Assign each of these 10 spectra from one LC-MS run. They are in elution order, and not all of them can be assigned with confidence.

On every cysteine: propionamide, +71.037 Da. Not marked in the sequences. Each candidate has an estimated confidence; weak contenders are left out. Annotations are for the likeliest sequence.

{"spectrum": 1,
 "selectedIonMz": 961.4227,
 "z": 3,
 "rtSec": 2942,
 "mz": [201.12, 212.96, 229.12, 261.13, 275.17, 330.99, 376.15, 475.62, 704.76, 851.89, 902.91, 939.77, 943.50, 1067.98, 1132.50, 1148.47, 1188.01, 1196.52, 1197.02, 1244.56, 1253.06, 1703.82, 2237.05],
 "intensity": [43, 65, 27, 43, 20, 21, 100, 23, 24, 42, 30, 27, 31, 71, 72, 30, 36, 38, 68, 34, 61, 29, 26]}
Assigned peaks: 275.17 (y2), 1148.47 (y9), 851.89 (y14++), 1196.52 (y20++), 1253.06 (y21++), 229.12 (b2), 376.15 (b3), 1188.01 (y20-NH3++), 1244.56 (y21-NH3++), 201.12 (a2), 261.13 (internal-LM(+15.99)), 1197.02 (y20++ 13C)
Top candidate: DLM(+15.99)LEESDQTPTDKIENEEQDEQK isolated at M+2 (likely, 75%); DLM(+15.99)LEESDQ(+0.98)TPTDKIENEEQDEQK isolated at M+1 (long shot, 10%)
Deamidation and a 13C precursor both add about 1 Da.
Protein's organism: Bos taurus

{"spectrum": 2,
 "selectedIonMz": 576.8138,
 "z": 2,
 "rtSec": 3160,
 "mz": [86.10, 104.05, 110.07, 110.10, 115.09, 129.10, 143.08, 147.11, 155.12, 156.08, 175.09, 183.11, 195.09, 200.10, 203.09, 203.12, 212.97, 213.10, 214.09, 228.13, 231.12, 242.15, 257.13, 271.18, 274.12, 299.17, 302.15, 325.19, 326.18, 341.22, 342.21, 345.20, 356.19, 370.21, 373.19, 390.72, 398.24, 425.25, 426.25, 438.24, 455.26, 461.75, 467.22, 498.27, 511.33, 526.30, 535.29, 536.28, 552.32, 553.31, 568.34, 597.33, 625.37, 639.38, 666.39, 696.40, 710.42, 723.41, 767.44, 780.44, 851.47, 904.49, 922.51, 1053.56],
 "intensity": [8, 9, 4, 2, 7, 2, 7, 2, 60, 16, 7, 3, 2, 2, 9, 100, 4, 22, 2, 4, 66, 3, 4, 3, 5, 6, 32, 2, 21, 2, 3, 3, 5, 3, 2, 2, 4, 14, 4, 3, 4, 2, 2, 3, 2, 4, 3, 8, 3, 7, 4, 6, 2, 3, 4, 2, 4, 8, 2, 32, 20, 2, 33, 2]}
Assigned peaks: 156.08 (y1), 213.10 (y2), 326.18 (y3), 425.25 (y4), 553.31 (y5), 666.39 (y6), 723.41 (y7), 780.44 (y8), 390.72 (y8++), 851.47 (y9), 922.51 (y10), 1053.56 (y11), 231.12 (b2), 302.15 (b3), 373.19 (b4), 195.09 (y2-H2O), 536.28 (y5-NH3), 325.19 (y6-NH3++), 203.12 (a2), 345.20 (a4), 115.09 (internal-AA-CO), 143.08 (internal-AA), 200.10 (internal-AAG), 228.13 (internal-QV), 242.15 (internal-LQ), 274.12 (internal-MAA), 299.17 (internal-GLQ), 341.22 (internal-LQV), 356.19 (internal-GGLQ), 398.24 (internal-GLQV), 86.10 (immonium L/I), 104.05 (immonium M), 110.07 (immonium H)
Top candidate: VMAAGGLQVLGH (near certain, 99%)
Calculated mass: 1151.6121 Da
Backbone bonds with an ion: 11 of 11
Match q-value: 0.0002
Protein's organism: Bos taurus

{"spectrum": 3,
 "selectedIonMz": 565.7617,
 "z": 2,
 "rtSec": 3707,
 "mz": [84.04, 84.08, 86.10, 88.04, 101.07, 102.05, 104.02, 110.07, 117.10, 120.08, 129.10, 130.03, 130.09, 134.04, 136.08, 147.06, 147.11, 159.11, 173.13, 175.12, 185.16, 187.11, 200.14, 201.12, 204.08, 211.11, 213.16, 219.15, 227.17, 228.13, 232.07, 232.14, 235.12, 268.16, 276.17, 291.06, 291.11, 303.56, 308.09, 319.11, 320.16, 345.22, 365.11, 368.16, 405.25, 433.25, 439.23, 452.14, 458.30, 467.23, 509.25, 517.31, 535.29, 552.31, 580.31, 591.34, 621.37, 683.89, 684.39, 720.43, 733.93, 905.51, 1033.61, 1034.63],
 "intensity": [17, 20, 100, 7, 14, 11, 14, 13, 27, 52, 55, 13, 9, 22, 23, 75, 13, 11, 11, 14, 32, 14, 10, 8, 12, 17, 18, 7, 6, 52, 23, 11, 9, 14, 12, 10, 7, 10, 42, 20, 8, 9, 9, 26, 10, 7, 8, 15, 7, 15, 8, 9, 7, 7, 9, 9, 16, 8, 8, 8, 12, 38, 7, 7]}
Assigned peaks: 134.04 (y1), 308.09 (y2), 365.11 (y3), 452.14 (y4), 213.16 (b2), 433.25 (b4), 580.31 (b5), 185.16 (a2), 405.25 (a4), 319.11 (internal-SGC), 320.16 (internal-VGY), 368.16 (internal-GYF), 467.23 (internal-VGYF), 86.10 (immonium L/I), 88.04 (immonium D), 120.08 (immonium F), 136.08 (immonium Y)
Top candidate: IVGYFVSGCD (very likely, 95%)
Calculated mass: 1129.5114 Da
Backbone bonds with an ion: 7 of 9
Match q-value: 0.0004
Protein's organism: Bos taurus

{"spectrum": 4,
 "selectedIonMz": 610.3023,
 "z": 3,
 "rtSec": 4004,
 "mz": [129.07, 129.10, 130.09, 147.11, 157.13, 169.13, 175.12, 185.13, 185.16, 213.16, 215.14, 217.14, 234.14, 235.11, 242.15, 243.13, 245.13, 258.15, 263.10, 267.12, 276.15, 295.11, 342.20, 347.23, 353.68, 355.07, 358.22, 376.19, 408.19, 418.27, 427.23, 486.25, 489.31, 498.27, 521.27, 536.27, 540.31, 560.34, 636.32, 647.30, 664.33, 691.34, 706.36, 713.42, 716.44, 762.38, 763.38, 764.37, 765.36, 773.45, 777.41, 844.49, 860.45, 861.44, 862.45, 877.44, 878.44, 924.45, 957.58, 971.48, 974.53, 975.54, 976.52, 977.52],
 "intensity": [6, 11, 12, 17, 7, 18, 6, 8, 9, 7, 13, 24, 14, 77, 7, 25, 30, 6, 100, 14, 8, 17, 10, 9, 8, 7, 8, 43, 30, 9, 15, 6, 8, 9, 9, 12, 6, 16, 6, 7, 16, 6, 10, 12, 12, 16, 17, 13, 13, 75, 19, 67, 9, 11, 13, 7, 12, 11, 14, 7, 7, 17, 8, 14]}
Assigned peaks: 147.11 (y1), 276.15 (y2), 924.45 (y7), 295.11 (b2), 408.19 (b3), 521.27 (b4), 706.36 (b6), 129.10 (y1-H2O), 130.09 (y1-NH3), 258.15 (y2-H2O), 267.12 (a2)
Top candidate: M(+15.99)FLLQGAQM(+31.99)LQMLEK (long shot, 20%); M(+15.99)FLLQGAQMLQM(+31.99)LEK (long shot, 10%); MFLLQGAQM(+31.99)LQM(+15.99)LEK (long shot, 10%); none of these (toss-up, 60%)
Same sequence; the site is what is uncertain.

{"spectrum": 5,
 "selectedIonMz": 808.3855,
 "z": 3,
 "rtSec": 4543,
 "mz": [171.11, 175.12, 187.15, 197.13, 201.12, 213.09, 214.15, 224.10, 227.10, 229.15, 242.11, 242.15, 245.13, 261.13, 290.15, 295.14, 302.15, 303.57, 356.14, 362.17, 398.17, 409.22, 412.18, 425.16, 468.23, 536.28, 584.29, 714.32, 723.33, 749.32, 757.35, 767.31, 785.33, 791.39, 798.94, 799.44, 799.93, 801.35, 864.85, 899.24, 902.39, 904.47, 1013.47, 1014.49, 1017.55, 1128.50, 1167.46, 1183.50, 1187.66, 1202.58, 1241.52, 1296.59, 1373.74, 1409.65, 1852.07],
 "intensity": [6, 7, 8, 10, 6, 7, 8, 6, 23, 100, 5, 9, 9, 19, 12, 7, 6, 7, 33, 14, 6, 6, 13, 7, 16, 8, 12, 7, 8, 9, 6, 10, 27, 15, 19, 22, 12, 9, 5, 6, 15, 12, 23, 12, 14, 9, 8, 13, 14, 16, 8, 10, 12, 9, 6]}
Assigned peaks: 229.15 (y2), 584.29 (y5), 1013.47 (y10), 261.13 (b2), 362.17 (b3), 1183.50 (b11), 1296.59 (b12), 1409.65 (b13), 197.13 (b2-CH4SO), 224.10 (internal-PGS-H2O), 242.11 (internal-PGS), 356.14 (internal-PEE), 398.17 (internal-PNGE)
Top candidate: M(+15.99)LTPDPDPNGELLPGSSTPEEPI isolated at M+1 (very likely, 90%)
Calculated mass: 2421.1257 Da
Backbone bonds with an ion: 7 of 22
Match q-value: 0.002
Protein's organism: Bos taurus

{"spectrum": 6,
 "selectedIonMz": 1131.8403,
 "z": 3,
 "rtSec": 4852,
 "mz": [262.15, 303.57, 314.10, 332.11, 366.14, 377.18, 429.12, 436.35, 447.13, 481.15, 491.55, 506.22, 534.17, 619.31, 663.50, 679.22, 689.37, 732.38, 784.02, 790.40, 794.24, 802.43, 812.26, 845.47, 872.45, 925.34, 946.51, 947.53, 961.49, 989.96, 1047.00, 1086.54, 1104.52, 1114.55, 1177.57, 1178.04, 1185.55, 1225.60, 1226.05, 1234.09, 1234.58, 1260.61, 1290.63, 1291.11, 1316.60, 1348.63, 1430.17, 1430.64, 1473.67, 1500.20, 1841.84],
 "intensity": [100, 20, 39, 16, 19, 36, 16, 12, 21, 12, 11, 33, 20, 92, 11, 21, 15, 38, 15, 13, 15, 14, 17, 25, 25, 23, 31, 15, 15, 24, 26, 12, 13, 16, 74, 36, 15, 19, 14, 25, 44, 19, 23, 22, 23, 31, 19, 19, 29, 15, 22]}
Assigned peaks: 262.15 (y2), 377.18 (y3), 506.22 (y4), 619.31 (y5), 732.38 (y6), 845.47 (y7), 946.51 (y8), 1177.57 (y10), 1047.00 (y18++), 1104.52 (y19++), 1178.04 (y20++), 1234.58 (y21++), 1291.11 (y22++), 1348.63 (y23++), 1430.17 (y24++), 1473.67 (y25++), 332.11 (b3), 447.13 (b4), 534.17 (b5), 812.26 (b7), 925.34 (b8), 1226.05 (y21-NH3++), 314.10 (b3-H2O), 429.12 (b4-H2O), 679.22 (b6-H2O), 794.24 (b7-H2O), 481.15 (internal-DSYD)
Top candidate: DSEDSYDIIFDLHN(+0.98)TTSNM(+15.99)GCTLILEDSR isolated at M+1 (toss-up, 50%); DSEDSYDIIFDLHNTTSN(+0.98)M(+15.99)GCTLILEDSR isolated at M+1 (toss-up, 40%)
Protein's organism: Bos taurus

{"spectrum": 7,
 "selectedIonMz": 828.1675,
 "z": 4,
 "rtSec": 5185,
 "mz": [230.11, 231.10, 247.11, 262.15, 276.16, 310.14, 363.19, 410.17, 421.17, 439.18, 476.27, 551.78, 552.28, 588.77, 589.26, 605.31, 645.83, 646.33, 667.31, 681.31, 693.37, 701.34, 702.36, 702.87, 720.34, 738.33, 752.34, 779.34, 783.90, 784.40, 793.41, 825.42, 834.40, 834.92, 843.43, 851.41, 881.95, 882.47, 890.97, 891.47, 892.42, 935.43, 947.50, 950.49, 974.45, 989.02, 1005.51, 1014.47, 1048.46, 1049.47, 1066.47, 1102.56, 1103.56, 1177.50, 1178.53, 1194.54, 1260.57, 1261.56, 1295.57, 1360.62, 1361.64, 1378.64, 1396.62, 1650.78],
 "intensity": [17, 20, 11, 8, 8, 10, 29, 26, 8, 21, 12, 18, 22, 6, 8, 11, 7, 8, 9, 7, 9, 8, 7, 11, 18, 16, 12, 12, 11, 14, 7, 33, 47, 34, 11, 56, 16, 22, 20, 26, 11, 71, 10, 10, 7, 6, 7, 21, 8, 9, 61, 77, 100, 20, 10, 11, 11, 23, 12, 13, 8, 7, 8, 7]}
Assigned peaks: 276.16 (y2), 363.19 (y3), 476.27 (y4), 605.31 (y5), 720.34 (y6), 935.43 (y8), 1066.47 (y9), 1194.54 (y10), 1295.57 (y11), 1396.62 (y12), 843.43 (b15++), 1048.46 (y9-H2O), 1177.50 (y10-NH3), 588.77 (y10-H2O++), 589.26 (y10-NH3++), 310.14 (b3-NH3), 439.18 (b4-NH3), 738.33 (b7-NH3), 851.41 (b8-NH3), 950.49 (b9-NH3), 645.83 (b12-H2O++), 702.36 (b13-H2O++), 702.87 (b13-NH3++), 783.90 (b14-H2O++), 834.92 (b15-NH3++), 890.97 (b16-H2O++), 891.47 (b16-NH3++), 947.50 (b17-H2O++), 230.11 (internal-TQ), 231.10 (internal-TE), 646.33 (b12-H2O++ 13C), 784.40 (b14-H2O++ 13C), 1049.47 (y9-H2O 13C)
Top candidate: QPTELDALVFGHLYTILTTQMTNDELSEK isolated at M+2 (very likely, 85%); Q(+0.98)PTELDALVFGHLYTILTTQMTNDELSEK isolated at M+1 (long shot, 5%)
Deamidation and a 13C precursor both add about 1 Da.
Calculated mass: 3306.6330 Da
Backbone bonds with an ion: 11 of 28
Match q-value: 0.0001
Protein's organism: Bos taurus

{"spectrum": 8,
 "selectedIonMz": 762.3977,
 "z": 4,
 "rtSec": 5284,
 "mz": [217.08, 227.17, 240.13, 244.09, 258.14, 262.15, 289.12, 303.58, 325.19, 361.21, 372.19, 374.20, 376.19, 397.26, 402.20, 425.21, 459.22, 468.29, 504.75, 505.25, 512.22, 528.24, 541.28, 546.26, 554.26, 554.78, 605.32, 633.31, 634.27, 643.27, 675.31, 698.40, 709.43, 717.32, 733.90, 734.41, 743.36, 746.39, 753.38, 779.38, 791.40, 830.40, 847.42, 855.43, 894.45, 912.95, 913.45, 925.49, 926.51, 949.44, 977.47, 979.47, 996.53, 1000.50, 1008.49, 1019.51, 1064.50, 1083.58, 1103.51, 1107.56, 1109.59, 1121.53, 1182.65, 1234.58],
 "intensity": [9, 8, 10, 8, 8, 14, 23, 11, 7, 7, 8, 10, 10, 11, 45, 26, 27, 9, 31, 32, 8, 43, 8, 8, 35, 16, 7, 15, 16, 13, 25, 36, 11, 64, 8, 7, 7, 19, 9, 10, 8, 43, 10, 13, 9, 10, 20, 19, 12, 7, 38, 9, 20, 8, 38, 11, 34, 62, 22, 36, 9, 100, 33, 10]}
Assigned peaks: 397.26 (y3), 468.29 (y4), 709.43 (y6), 925.49 (y8), 996.53 (y9), 1083.58 (y10), 1182.65 (y11), 733.90 (y14++), 791.40 (y15++), 855.43 (y16++), 912.95 (y17++), 633.31 (b5), 746.39 (b6), 1008.49 (b8), 504.75 (b8++), 1107.56 (b9), 779.38 (b21+++), 605.32 (a5), 240.13 (internal-VSA-H2O), 258.14 (internal-VSA), 505.25 (b8++ 13C), 913.45 (y17++ 13C)
Top candidate: KGHFYIFDVLDQDGNIVSASEIQAHLK isolated at M+2 (very likely, 95%)
Calculated mass: 3043.5403 Da
Backbone bonds with an ion: 15 of 26
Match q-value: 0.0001
Protein's organism: Bos taurus

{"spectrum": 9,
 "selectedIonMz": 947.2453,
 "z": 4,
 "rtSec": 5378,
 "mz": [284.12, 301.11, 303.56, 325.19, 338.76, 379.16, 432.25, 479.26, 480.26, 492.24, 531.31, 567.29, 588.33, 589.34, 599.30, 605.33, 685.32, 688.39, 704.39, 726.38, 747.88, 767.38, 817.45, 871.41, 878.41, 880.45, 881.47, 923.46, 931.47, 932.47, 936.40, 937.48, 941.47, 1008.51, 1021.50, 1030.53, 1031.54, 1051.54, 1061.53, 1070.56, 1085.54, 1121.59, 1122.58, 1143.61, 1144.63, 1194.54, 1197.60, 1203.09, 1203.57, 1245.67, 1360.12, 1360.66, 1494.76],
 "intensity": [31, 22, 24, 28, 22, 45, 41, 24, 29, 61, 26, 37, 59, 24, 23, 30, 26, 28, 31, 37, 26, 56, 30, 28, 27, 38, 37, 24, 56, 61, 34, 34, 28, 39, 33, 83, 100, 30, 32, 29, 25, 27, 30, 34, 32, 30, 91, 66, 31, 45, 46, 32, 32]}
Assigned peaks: 480.26 (y3), 567.29 (y4), 767.38 (y6), 880.45 (y7), 1008.51 (y8), 1121.59 (y9), 1494.76 (y12), 747.88 (y12++), 379.16 (b3), 492.24 (b4), 605.33 (b5), 704.39 (b6), 1143.61 (b10-NH3)
Top candidate: SYQLLVLQNTVEVAQFINNNPEFLQLAESFWK isolated at M+3 (likely, 75%); SYQLLVLQN(+0.98)TVEVAQFINNNPEFLQLAESFWK isolated at M+2 (long shot, 5%); none of these (long shot, 20%)
Deamidation and a 13C precursor both add about 1 Da.

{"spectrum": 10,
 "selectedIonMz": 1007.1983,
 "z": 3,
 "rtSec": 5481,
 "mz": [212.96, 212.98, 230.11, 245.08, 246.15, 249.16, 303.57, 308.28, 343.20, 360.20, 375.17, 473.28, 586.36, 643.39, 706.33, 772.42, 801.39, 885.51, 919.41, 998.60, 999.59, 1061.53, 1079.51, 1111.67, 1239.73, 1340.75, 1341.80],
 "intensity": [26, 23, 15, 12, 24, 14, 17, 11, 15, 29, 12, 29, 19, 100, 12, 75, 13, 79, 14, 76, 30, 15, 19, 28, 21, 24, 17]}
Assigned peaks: 246.15 (y2), 360.20 (y3), 473.28 (y4), 586.36 (y5), 643.39 (y6), 772.42 (y7), 885.51 (y8), 998.60 (y9), 1111.67 (y10), 1239.73 (y11), 375.17 (b4), 1079.51 (b11), 230.11 (internal-TQ), 245.08 (internal-ED)
Top candidate: MATAFNTTVAALEDELTQLILEGLINAR isolated at M+1 (very likely, 90%)
Calculated mass: 3017.5743 Da
Backbone bonds with an ion: 12 of 27
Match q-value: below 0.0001
Protein's organism: Bos taurus

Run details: Sample from Bos taurus. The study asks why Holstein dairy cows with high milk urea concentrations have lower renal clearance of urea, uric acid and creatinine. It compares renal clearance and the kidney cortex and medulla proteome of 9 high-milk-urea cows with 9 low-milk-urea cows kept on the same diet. Protease: trypsin. MS used: Q Exactive HF.